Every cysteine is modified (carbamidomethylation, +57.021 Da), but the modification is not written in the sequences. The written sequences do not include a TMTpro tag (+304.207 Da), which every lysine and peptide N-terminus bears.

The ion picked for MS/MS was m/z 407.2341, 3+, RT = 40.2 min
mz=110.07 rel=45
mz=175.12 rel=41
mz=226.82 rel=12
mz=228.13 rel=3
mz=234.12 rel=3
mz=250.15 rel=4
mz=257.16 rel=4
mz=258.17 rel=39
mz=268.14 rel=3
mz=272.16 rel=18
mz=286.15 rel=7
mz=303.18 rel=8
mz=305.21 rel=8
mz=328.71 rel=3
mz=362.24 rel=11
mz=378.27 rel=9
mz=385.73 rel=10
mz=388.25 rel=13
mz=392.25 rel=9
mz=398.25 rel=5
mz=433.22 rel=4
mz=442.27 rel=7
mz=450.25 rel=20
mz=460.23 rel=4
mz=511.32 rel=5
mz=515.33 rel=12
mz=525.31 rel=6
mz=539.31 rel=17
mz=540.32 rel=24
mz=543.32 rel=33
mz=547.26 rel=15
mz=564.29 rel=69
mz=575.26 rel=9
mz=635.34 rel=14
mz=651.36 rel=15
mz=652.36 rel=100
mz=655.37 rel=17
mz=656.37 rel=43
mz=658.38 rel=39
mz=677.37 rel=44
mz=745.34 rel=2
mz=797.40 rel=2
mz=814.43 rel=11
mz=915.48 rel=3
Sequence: THLNFQR
Confidence: 70%
Competing matches: THINFQR, 30%
Fragment matches for the leading candidate:
175.12 → y1
303.18 → y2
450.25 → y3
564.29 → y4
677.37 → y5
814.43 → y6
543.32 → b2
272.16 → b2++
328.71 → b3++
385.73 → b4++
286.15 → y2-NH3
433.22 → y3-NH3
547.26 → y4-NH3
797.40 → y6-NH3
525.31 → b2-H2O
378.27 → a1
515.33 → a2
228.13 → internal LN
110.07 → immonium H
305.21 → cleaved tag

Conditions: The digest was prepared with trypsin. Spectra from Orbitrap Fusion Lumos.